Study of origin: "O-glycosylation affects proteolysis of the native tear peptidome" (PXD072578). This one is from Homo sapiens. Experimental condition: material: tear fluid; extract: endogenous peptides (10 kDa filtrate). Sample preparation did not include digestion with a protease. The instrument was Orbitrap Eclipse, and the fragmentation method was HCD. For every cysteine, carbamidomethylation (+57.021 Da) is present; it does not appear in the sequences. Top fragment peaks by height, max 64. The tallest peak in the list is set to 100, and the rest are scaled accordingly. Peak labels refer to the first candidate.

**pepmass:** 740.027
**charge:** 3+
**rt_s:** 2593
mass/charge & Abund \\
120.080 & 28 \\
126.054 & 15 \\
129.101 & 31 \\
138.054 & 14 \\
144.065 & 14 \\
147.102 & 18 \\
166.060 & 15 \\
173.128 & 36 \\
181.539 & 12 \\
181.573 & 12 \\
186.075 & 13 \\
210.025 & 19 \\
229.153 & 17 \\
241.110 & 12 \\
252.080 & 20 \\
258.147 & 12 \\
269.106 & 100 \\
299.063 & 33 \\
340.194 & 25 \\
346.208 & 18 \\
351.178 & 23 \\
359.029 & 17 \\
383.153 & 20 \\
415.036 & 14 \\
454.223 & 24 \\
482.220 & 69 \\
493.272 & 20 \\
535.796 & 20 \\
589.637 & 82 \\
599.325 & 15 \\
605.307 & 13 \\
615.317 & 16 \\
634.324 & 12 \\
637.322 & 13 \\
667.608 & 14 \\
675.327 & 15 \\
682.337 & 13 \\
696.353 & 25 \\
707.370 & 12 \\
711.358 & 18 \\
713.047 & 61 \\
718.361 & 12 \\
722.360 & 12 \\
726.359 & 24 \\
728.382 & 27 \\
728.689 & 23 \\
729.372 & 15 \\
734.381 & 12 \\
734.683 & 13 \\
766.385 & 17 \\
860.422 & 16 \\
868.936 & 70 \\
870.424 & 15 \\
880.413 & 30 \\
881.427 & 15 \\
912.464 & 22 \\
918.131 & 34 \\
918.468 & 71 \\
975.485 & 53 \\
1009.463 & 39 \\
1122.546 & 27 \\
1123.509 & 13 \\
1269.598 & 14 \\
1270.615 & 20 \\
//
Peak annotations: {"Imm-F": 120.080, "b2-H2O 2+": 126.054, "y1-H2O": 129.101, "a2": 241.110, "y2-NH3": 258.147, "b2": 269.106, "y3": 346.208, "int(HGGV)": 351.178, "b4": 383.153, "a5": 454.223, "b5": 482.220, "y4": 493.272, "b12 2+": 605.307, "y7": 766.385, "y16-NH3 2+": 860.422, "y16 2+": 868.936, "y8": 880.413, "y17 2+": 918.468, "y19 2+": 975.485, "y9": 1009.463, "y10": 1122.546, "y11": 1269.598}
Rank 1: MHGGVPGGKQFIENGSEFAQK, 0.99
Formula: C97H148N28O30S
Share of listed intensity explained: 46%
Bonds covered: 10 of 20
Species: Homo sapiens
Observed mass: 2217.059 Da
Order not fixed by the main ion series: M1-H2, P6-Q10, G15-E17, A19-K21